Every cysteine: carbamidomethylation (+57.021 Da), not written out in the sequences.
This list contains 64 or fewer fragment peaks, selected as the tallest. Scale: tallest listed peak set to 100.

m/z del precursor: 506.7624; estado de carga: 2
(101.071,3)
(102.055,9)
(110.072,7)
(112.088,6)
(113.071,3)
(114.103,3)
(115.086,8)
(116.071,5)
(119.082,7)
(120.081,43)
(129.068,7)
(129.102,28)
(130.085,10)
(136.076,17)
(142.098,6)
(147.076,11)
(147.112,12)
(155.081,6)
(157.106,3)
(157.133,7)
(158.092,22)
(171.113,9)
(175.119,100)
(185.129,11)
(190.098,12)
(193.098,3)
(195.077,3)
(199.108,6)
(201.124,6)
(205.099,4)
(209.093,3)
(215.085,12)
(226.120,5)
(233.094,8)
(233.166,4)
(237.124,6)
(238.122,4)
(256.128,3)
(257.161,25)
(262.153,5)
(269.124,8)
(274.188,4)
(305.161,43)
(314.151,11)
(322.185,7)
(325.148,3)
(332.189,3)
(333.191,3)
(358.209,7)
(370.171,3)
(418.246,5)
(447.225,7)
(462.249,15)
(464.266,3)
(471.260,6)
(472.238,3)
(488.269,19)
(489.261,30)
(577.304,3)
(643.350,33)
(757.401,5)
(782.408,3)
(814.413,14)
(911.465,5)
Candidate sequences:
* TPGNPVNSAR [almost certain]
Modifications: none | Theoretical neutral mass: 1011.5098 Da | Precursor mass error: +0.5 ppm | Bonds covered: 7 of 9 | Order not shown by the fragments: P5-V6, S8-A9
Peak annotations:
- y1+, 175.119
- y3+, 333.191
- y4+, 447.225
- y6+, 643.350
- y6++, 322.185
- y7+, 757.401
- y8+, 814.413
- y9+, 911.465
- b2+, 199.108
- b3+, 256.128
- b4+, 370.171
- y1-H2O+, 157.106
- y1-NH3+, 158.092
- b3-H2O+, 238.122
- a2+, 171.113
- internal PGN, 269.124
- imm R-NH3, 112.088

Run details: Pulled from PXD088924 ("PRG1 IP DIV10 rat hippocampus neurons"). Taxonomy: Rattus norvegicus. Sample conditions: material: primary hippocampal neurons, immunoprecipitate; time: 10 days in vitro. Peptides were generated by digestion with trypsin. Note that the instrument was Q Exactive HF-X. Charge deconvolution was applied to those fragments whose charge was readable.